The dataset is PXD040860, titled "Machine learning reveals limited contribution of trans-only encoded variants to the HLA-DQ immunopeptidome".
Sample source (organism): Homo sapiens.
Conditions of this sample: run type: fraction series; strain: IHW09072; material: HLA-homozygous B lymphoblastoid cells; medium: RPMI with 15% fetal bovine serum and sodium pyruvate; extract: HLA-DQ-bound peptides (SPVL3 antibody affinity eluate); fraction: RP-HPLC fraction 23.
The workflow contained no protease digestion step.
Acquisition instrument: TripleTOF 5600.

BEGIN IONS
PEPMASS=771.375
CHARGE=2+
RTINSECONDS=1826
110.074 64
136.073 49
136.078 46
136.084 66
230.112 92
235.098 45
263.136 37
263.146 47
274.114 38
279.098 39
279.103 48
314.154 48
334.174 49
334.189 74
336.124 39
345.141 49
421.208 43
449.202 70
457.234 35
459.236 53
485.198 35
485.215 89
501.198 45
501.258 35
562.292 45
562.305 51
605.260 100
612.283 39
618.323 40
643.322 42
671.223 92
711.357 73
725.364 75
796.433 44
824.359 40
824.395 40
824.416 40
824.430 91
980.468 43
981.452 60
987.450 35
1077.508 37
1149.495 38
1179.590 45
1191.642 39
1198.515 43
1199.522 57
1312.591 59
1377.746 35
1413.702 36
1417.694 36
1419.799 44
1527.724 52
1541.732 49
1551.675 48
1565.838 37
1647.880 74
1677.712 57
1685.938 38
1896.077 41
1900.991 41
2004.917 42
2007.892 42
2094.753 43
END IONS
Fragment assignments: y6 605.260, y9 +YVI 980.468, b4 449.202, b5 +I 562.292, b6 +Y 725.364, b7 +V 824.416, b10 +INQ 1179.590, y4-H2O 345.141, a4 421.208, imm. Y 136.078
Candidates, best first:
1) LDYGIYVINQAGDT | high
Calculated mass: 1540.7409 Da | Bonds covered: 6 of 13 | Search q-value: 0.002 | Species: Homo sapiens | Observed mass: 1540.735 Da